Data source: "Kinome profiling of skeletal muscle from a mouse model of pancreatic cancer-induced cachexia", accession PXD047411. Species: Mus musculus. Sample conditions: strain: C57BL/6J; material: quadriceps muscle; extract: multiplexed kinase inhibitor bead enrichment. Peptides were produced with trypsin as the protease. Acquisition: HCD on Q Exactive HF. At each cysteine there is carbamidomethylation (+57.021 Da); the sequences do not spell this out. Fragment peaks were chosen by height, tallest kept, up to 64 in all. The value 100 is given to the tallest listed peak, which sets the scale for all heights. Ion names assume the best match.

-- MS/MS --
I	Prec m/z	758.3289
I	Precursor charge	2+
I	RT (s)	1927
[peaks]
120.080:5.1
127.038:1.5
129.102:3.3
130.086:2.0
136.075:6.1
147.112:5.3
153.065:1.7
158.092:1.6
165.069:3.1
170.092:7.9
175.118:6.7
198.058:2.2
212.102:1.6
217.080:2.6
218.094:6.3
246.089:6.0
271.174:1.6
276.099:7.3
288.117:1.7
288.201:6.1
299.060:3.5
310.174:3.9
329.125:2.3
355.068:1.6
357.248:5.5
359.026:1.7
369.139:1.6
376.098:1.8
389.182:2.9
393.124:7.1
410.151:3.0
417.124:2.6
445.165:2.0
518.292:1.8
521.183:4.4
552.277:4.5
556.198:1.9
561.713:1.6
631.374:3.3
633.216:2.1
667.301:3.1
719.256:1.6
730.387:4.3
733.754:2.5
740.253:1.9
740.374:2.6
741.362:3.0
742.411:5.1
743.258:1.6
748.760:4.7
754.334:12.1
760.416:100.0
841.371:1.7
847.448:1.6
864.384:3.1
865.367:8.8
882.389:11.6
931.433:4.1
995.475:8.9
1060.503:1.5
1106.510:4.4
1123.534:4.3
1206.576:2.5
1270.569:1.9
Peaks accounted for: 129.102 [y1-H2O]; 130.086 [y1-NH3]; 136.075 [Y immonium]; 147.112 [y1]; 218.094 [a2]; 246.089 [b2]; 310.174 [y2]; 329.125 [b3-CH4SO]; 376.098 [b3-NH3]; 389.182 [int. M[Oxidation]QI]; 393.124 [b3]; 445.165 [int. QSDN]; 521.183 [b4]; 552.277 [y4]; 667.301 [y5]; 754.334 [y6]; 864.384 [y7-H2O]; 865.367 [y7-NH3]; 882.389 [y7]; 995.475 [y8]; 1106.510 [y9-NH3]; 1123.534 [y9]; 1206.576 [y10-CH4SO]; 1270.569 [y10]
Candidate: NMM[Oxidation]QIQSDNQYK - 99%
Modified residues: oxidation on M3 | Molecular formula: C61H98N18O23S2 | Calculated mass: 1514.6494 Da | Error: -4.0 ppm | Explained intensity: 35% | Bond coverage: 9 of 11 | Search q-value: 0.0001 | Protein's organism: Mus musculus | Order not fixed by the main ion series: N1-M2, N9-Q10